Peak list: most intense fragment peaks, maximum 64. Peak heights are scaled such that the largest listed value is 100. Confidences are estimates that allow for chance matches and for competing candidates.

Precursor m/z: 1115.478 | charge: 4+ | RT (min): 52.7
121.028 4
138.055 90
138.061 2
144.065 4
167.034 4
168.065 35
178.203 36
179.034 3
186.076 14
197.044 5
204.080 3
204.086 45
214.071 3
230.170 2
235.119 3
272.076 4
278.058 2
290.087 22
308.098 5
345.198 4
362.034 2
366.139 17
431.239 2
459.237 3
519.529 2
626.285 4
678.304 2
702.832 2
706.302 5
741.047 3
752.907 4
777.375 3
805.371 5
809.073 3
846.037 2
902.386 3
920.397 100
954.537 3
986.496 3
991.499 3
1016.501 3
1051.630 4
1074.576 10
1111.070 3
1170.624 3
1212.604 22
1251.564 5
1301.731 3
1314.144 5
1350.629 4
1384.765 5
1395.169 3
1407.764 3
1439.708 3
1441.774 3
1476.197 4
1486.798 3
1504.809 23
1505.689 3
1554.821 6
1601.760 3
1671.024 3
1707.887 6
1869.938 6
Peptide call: unassigned

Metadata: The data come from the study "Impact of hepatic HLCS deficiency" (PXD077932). Species of origin: Mus musculus. The sample: run type: fraction series; material: liver; genotype: Hlcs floxed; time: 24 h fasted; tmt mix: eGFP-injected control and iCre-injected Hlcs liver knockout; fraction: 9. The digestion used trypsin. Recorded with HCD fragmentation (instrument: Orbitrap Fusion Lumos).